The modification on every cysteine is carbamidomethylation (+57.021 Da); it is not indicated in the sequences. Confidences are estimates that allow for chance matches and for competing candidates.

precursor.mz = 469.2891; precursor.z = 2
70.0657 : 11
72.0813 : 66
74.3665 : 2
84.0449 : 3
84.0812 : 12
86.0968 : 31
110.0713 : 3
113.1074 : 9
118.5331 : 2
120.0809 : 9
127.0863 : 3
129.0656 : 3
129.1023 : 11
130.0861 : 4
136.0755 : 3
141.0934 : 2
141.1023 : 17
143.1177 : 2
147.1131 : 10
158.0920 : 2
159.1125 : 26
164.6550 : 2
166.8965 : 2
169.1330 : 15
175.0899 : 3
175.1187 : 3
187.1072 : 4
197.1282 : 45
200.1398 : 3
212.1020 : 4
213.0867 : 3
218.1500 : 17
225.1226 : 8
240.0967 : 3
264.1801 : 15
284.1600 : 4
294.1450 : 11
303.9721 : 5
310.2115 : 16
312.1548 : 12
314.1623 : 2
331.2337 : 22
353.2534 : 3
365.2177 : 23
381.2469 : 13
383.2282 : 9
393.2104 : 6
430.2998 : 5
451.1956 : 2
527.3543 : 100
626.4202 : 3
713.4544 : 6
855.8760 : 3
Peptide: (pyro)-QLSVPVIAK
Posterior probability: 99%
Close rivals: none close
Mods: cyclisation to pyroglutamate on the N-terminus; Formula: C44H76N10O12; Theoretical neutral mass: 936.5644 Da; Source protein: Titin (Ttn, A2ASS6); Observed mass: 936.564 Da; Stretches of unproven order: Q1-L2
Peak annotations:
70.0657 : 11 "imm P"
72.0813 : 66 "imm V"
74.3665 : 2 "?"
84.0449 : 3 "a1"
84.0812 : 12 "imm K-NH3"
86.0968 : 31 "imm L/I"
110.0713 : 3 "?"
113.1074 : 9 "?"
118.5331 : 2 "?"
120.0809 : 9 "?"
127.0863 : 3 "?"
129.0656 : 3 "?"
129.1023 : 11 "y1-H2O"
130.0861 : 4 "y1-NH3"
136.0755 : 3 "?"
141.0934 : 2 "?"
141.1023 : 17 "?"
143.1177 : 2 "?"
147.1131 : 10 "y1"
158.0920 : 2 "?"
159.1125 : 26 "int(SV-CO)"
164.6550 : 2 "?"
166.8965 : 2 "?"
169.1330 : 15 "?"
175.0899 : 3 "?"
175.1187 : 3 "?"
187.1072 : 4 "int(SV)"
197.1282 : 45 "a2"
200.1398 : 3 "y2-H2O"
212.1020 : 4 "?"
213.0867 : 3 "?"
218.1500 : 17 "y2"
225.1226 : 8 "b2"
240.0967 : 3 "?"
264.1801 : 15 "y5^2+"
284.1600 : 4 "a3"
294.1450 : 11 "b3-H2O"
303.9721 : 5 "?"
310.2115 : 16 "int(PVI)"
312.1548 : 12 "b3"
314.1623 : 2 "?"
331.2337 : 22 "y3"
353.2534 : 3 "?"
365.2177 : 23 "?"
381.2469 : 13 "int(PVIA)"
383.2282 : 9 "int(SVPV)"
393.2104 : 6 "b4-H2O"
430.2998 : 5 "y4"
451.1956 : 2 "?"
527.3543 : 100 "y5"
626.4202 : 3 "y6"
713.4544 : 6 "y7"
855.8760 : 3 "?"

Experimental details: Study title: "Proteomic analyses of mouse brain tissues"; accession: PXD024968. Biological source: Mus musculus. The proteins had been digested by trypsin. Peptides were fragmented with HCD and the spectra were recorded on Q Exactive HF.